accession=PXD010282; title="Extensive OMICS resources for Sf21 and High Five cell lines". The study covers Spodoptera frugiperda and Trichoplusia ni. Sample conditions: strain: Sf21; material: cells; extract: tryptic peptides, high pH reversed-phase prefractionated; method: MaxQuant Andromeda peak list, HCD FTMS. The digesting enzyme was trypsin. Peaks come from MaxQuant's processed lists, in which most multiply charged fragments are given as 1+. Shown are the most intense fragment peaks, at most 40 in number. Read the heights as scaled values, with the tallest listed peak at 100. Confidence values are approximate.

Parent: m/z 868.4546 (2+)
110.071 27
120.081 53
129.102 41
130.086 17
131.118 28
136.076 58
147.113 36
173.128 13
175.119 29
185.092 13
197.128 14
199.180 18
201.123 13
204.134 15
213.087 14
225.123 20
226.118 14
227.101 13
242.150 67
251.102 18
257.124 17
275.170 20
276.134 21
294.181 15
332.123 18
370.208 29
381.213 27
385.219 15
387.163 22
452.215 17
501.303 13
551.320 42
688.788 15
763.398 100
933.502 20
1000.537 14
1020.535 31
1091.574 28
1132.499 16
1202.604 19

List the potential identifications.
LQQFQASGLPN(deam)GLSFK
Posterior probability: 98%

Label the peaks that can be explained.
147.11: y1
294.18: y2
381.21: y3
551.32: y5
763.40: y7
933.50: y9
1020.54: y10
1091.57: y11
242.15: b2
370.21: b3
129.10: y1-18
130.09: y1-17
1202.60: y12-17
225.12: b2-17
173.13: int. LS-28
185.09: int. PN(deam)-28
201.12: int. LS
213.09: int. PN(deam)
257.12: int. QQ
276.13: int. QF
120.08: F immonium

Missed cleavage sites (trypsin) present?
Zero.

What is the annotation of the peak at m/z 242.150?
m/z 242.150 is labelled b2, which refers to the first 2 residues (LQ), charge 1+.

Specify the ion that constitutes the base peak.
m/z 763.398 represents y7, namely the last 7 residues (PNGLSFK), charge 1+.